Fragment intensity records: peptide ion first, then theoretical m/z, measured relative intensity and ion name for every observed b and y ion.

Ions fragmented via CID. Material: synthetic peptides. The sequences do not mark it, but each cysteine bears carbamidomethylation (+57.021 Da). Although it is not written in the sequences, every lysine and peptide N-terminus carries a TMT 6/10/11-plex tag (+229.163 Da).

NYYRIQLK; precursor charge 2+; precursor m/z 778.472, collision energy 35
<pre>
(344.213, 402) = b1
(376.276, 999) = y1
(413.724, 42) = b4(2+)
(443.805, 42) = y5(2+)
(489.360, 666) = y2
(507.276, 402) = b2
(525.337, 153) = y6(2+)
(534.295, 347) = b6(2+)
(590.837, 236) = b7(2+)
(606.869, 402) = y7(2+)
(617.418, 666) = y3
(670.340, 375) = b3
(730.502, 999) = y4
(826.441, 680) = b4
(886.604, 250) = y5
(939.525, 194) = b5
(1049.667, 375) = y6
(1067.583, 458) = b6
(1180.668, 694) = b7
(1212.730, 486) = y7
</pre>

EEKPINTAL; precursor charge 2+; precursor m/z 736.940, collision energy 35
<pre>
(359.213, 100) = b1
(471.787, 50) = b4(2+)
(488.255, 170) = b2
(528.329, 220) = b5(2+)
(585.350, 519) = b6(2+)
(628.366, 70) = y6
(635.874, 999) = b7(2+)
(671.393, 769) = b8(2+)
(845.513, 210) = b3
(942.566, 10) = b4
(985.624, 140) = y7
(1055.650, 70) = b5
(1114.667, 80) = y8
(1169.693, 40) = b6
</pre>

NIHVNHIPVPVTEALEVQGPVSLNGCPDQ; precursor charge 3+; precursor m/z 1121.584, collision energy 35
<pre>
(344.213, 20) = b1
(359.156, 130) = y3
(457.297, 30) = b2
(472.767, 120) = b6(2+)
(519.187, 20) = y4
(529.309, 180) = b7(2+)
(576.208, 20) = y5
(577.835, 20) = b8(2+)
(594.356, 70) = b3
(627.369, 220) = b9(2+)
(675.896, 10) = b10(2+)
(690.251, 50) = y6
(693.424, 70) = b4
(725.430, 80) = b11(2+)
(775.954, 10) = b12(2+)
(803.335, 60) = y7
(807.467, 90) = b5
(840.475, 100) = b13(2+)
(875.994, 330) = b14(2+)
(890.367, 130) = y8
(932.536, 310) = b15(2+)
(944.526, 110) = b6
(989.436, 50) = y9
(997.057, 999) = b16(2+)
(1046.591, 759) = b17(2+)
(1057.610, 410) = b7
(1086.488, 150) = y10
(1110.621, 190) = b18(2+)
(1139.131, 140) = b19(2+)
(1143.510, 250) = y11
(1187.658, 20) = b20(2+)
(1237.192, 470) = b21(2+)
(1253.732, 200) = b9
(1271.568, 240) = y12
(1280.708, 70) = b22(2+)
(1337.250, 60) = b23(2+)
(1370.637, 90) = y13
(1394.271, 240) = b24(2+)
(1422.782, 80) = b25(2+)
(1449.853, 30) = b11
(1499.679, 40) = y14
(1502.797, 320) = b26(2+)
(1608.837, 20) = b28(2+)
(1612.764, 20) = y15
(1683.801, 10) = y16
(1913.891, 10) = y18
</pre>

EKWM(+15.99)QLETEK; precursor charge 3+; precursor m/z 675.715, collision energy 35
<pre>
(358.739, 272) = b2(2+)
(359.213, 61) = b1
(376.276, 454) = y1
(451.779, 272) = b3(2+)
(505.318, 363) = y2
(525.296, 303) = b4(2+)
(562.297, 45) = y7(2+)
(589.326, 636) = b5(2+)
(606.366, 969) = y3
(645.868, 893) = b6(2+)
(710.389, 802) = b7(2+)
(716.471, 106) = b2
(735.409, 999) = y4
(760.913, 197) = b8(2+)
(825.434, 409) = b9(2+)
(833.966, 318) = y9(2+)
(848.493, 484) = y5
(902.550, 908) = b3
(976.551, 182) = y6
(1049.585, 30) = b4
(1123.587, 30) = y7
(1177.644, 30) = b5
(1419.771, 30) = b7
</pre>

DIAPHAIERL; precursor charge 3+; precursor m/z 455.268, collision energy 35
<pre>
(265.668, 10) = y4(2+)
(288.203, 30) = y2
(345.197, 240) = b1
(369.716, 80) = y6(2+)
(382.219, 659) = b5(2+)
(417.246, 559) = y3
(417.737, 999) = b6(2+)
(458.281, 50) = b2
(474.279, 40) = b7(2+)
(510.303, 220) = y9(2+)
(529.318, 539) = b3
(530.330, 440) = y4
(538.801, 40) = b8(2+)
(601.367, 649) = y5
(626.371, 180) = b4
(738.426, 90) = y6
(835.478, 30) = y7
</pre>

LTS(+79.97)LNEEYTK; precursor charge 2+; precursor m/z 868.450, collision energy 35
<pre>
(343.254, 310) = b1
(376.276, 310) = y1
(444.302, 220) = b2
(477.323, 280) = y2
(563.303, 20) = y7(2+)
(611.300, 30) = b3
(640.387, 609) = y3
(697.326, 40) = y9(2+)
(724.384, 20) = b4
(769.429, 410) = y4
(838.427, 300) = b5
(898.472, 310) = y5
(967.470, 240) = b6
(1012.515, 559) = y6
(1096.512, 220) = b7
(1125.599, 999) = y7
(1259.576, 130) = b8
(1292.597, 110) = y8
(1360.624, 20) = b9
(1393.645, 80) = y9
</pre>

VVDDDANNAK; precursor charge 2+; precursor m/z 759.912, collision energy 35
<pre>
(329.239, 333) = b1
(376.276, 666) = y1
(428.307, 222) = b2
(447.313, 222) = y2
(543.334, 888) = b3
(561.356, 333) = y3
(595.796, 111) = y9(2+)
(658.361, 888) = b4
(675.399, 333) = y4
(746.436, 999) = y5
(773.388, 666) = b5
(844.425, 222) = b6
(861.463, 777) = y6
(958.468, 111) = b7
(976.490, 666) = y7
(1072.511, 111) = b8
(1091.517, 222) = y8
(1143.548, 222) = b9
(1190.585, 333) = y9
</pre>

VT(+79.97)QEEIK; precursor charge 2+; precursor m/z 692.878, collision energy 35
<pre>
(329.239, 160) = b1
(374.226, 20) = y4(2+)
(376.276, 420) = y1
(489.360, 370) = y2
(510.253, 160) = b2
(528.762, 20) = y6(2+)
(618.402, 320) = y3
(638.311, 80) = b3
(747.445, 330) = y4
(767.354, 180) = b4
(875.504, 999) = y5
(896.396, 220) = b5
(1009.480, 210) = b6
(1056.518, 40) = y6
</pre>

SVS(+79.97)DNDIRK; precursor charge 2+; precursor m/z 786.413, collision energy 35
<pre>
(317.202, 30) = b1
(376.276, 150) = y1
(416.271, 50) = b2
(437.769, 40) = y5(2+)
(495.283, 10) = y6(2+)
(532.377, 50) = y2
(578.782, 40) = y7(2+)
(598.779, 50) = b8(2+)
(628.316, 50) = y8(2+)
(645.461, 999) = y3
(698.296, 260) = b4
(760.488, 60) = y4
(812.339, 30) = b5
(874.531, 360) = y5
(927.366, 310) = b6
(989.558, 120) = y6
(1040.450, 20) = b7
(1156.556, 20) = y7
(1196.551, 50) = b8
</pre>